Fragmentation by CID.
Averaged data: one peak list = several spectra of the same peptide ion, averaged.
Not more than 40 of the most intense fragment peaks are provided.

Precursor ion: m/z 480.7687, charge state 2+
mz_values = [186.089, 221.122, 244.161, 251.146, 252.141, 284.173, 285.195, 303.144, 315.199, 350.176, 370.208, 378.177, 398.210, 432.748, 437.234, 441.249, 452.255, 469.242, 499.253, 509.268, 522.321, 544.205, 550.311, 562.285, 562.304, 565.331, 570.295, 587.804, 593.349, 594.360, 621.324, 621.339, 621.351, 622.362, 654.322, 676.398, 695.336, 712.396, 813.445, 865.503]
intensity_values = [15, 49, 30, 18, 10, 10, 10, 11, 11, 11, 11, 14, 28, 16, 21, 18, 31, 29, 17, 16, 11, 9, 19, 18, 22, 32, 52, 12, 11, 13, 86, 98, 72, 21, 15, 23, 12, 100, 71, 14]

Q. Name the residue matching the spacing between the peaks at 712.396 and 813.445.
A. The spacing of 101.049 matches threonine (T), whose residue mass is 101.048.

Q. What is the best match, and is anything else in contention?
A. FTFLHAPK (very high)

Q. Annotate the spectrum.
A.
- 712.396: y6
- 813.445: y7
- 221.122: a2
- 565.331: y5
- 452.255: y4
- 244.161: y2
- 469.242: internal-FLHA
- 398.210: internal-FLH
- 499.253: internal-TFLH
- 509.268: b4
- 378.177: b3-H2O
- 350.176: b6-H2O++
- 315.199: y3

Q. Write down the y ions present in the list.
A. y2, y3, y4, y5, y6 and y7.